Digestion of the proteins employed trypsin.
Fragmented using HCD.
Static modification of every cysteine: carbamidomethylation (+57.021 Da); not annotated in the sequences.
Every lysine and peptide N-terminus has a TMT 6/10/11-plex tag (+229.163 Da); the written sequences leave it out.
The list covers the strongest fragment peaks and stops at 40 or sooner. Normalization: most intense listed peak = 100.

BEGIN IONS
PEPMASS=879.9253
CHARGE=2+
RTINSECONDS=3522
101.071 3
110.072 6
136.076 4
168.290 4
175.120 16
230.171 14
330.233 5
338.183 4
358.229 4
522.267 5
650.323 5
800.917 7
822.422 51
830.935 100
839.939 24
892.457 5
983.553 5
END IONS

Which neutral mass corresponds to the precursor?
Applying (m/z − 1.00728) × 2 yields 1757.836 Da.

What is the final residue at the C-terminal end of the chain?
That is arginine (R).

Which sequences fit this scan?
QAS[+79.9663]RDLEQPSYR
Certainty: very high, 99%
Next best: none found

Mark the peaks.
101.071: immonium Q, 136.076: immonium Y, 175.120: y1, 230.171: whole tag, 330.233: a1, 338.183: y2, 358.229: b1, 522.267: y4, 650.323: y5, 830.935: precursor-H3PO4(2+), 892.457: y7

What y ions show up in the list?
y1, y2, y4, y5 and y7.

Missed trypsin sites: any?
The missed-cleavage count is 1, with no cut after R4.